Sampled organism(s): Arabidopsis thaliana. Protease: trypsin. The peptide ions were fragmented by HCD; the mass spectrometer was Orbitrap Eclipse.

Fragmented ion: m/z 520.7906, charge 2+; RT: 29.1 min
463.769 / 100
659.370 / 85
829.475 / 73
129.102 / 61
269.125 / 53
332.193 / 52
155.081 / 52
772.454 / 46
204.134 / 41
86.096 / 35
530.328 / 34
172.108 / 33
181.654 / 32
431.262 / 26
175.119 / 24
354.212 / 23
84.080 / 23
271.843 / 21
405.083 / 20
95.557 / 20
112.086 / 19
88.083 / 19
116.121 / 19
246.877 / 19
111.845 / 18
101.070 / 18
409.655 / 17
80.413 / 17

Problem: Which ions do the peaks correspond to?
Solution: 204.13 y_2; 332.19 y_3; 431.26 y_4; 530.33 y_5; 659.37 y_6; 772.45 y_7; 829.48 y_8; 463.77 y_9(2+); 269.13 b_4; 129.10 y_1-H2O; 155.08 int GP; 84.08 K-NH3 immonium; 86.10 L/I immonium; 101.07 Q immonium

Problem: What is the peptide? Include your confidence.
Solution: GGPGLEVVQGK
Confidence: 99%

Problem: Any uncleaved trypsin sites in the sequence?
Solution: It has none.